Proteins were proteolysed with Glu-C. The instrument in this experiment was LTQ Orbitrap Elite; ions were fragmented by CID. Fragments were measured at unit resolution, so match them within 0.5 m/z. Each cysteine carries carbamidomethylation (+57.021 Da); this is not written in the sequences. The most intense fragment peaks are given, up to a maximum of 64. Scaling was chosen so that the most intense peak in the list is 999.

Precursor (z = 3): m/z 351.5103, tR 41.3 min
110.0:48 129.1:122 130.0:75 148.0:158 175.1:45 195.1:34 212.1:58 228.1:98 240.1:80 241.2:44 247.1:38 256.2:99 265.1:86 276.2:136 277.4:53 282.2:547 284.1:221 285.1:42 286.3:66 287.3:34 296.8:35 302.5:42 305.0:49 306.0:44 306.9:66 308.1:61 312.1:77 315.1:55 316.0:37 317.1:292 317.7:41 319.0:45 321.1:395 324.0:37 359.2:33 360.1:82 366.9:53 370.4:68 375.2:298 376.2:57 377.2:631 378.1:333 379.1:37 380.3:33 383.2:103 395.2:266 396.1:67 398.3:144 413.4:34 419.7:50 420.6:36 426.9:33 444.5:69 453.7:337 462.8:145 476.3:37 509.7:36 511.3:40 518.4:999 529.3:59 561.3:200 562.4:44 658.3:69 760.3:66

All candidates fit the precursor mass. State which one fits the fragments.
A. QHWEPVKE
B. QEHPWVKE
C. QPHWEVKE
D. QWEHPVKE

B, which is QEHPWVKE.

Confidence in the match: high
Peak annotations:
110.0: H immonium
148.0: y1
240.1: b2-18
276.2: y2
375.2: y3
376.2: y3+i
377.2: b3-18
395.2: b3
396.1: b3+i
398.3: y6^2
453.7: b7^2
462.8: y7^2
561.3: y4
562.4: y4+i
658.3: y5